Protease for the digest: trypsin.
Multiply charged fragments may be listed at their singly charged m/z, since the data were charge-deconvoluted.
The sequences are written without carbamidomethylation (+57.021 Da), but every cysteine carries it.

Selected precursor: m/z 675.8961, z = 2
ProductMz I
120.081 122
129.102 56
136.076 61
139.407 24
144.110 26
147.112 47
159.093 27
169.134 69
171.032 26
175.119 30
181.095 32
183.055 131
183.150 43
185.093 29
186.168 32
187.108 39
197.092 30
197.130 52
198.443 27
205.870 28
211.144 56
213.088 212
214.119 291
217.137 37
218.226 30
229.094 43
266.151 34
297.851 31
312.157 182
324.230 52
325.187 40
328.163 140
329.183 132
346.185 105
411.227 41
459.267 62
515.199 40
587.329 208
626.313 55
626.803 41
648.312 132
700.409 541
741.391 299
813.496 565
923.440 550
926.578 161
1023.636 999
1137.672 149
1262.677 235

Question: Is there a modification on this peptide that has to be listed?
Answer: No, there is none to report.

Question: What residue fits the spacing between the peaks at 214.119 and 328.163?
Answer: Observed 114.044, residue mass 114.043, matched to asparagine (N).

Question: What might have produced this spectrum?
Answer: VNNPLLLQLNGR
Match confidence: 0.99

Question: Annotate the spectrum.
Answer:
  175.119 y1
  183.150 internal-PL-CO
  197.092 b2-NH3
  211.144 internal-PL
  214.119 b2
  229.094 internal-NN
  324.230 internal-PLL
  325.187 internal-NPL
  328.163 b3
  346.185 y3
  459.267 y4
  587.329 y5
  700.409 y6
  813.496 y7
  926.578 y8
  1023.636 y9
  1137.672 y10